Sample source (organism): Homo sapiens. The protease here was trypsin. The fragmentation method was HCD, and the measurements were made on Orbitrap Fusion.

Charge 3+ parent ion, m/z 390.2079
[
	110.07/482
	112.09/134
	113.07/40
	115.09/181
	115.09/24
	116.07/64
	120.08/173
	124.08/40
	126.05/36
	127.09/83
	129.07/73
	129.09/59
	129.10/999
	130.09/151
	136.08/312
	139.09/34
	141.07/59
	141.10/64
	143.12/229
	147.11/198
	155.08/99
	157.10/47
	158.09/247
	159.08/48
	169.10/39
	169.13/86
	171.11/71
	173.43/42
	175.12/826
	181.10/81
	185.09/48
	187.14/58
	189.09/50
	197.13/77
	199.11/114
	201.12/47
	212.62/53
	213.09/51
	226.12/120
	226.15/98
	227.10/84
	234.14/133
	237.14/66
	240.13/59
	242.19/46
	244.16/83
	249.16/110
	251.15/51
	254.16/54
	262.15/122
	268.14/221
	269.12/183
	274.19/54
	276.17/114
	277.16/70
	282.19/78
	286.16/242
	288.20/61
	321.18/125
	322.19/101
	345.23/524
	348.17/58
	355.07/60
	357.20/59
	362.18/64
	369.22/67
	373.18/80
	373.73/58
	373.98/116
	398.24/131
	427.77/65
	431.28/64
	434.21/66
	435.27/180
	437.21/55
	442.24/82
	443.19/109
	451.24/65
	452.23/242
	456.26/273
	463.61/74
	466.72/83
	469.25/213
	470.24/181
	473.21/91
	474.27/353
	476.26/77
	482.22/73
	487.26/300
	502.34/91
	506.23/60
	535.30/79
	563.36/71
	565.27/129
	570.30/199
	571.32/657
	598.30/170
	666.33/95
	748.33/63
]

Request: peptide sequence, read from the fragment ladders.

The uncharged mass of the precursor at m/z 390.2079 (3+) is 1167.602 Da.

For the y series, read from the C-terminus and start from water plus a proton (19.018):
y1 175.12: +156.10 = R
y2 288.20: +113.08 = L/I
y3 345.23: +57.03 = G
y4 474.27: +129.04 = E
y5 571.32: +97.05 = P
From the final y ion to the whole peptide (MH+): 597.29 = a stretch of undetermined residues

b series read N-terminus first; origin at a proton (1.007):
b? 470.24: +469.23 = a stretch of undetermined residues
b? 598.30: +128.06 = Q

Combined: [gap 469.23]QPEGLR. These steps give only the mass of each gap. Mass does not tell L from I, so L stands for either.

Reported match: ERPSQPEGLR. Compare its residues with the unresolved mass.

ERPS weighs 469.228, for the gap of 469.23.
Its calculated mass is 1167.600 Da, and the precursor gives 1167.602.

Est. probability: 99%
Assignments: 112.09 [imm. R-NH3], 158.09 [y1-NH3], 175.12 [y1], 268.14 [b2-H2O], 269.12 [b2-NH3], 277.16 [y5-H2O^2+], 286.16 [y5^2+], 288.20 [y2], 345.23 [y3], 442.24 [a4], 452.23 [b4-H2O], 456.26 [y4-H2O], 469.25 [int RPSQ], 470.24 [b4], 474.27 [y4], 570.30 [a5], 571.32 [y5], 598.30 [b5]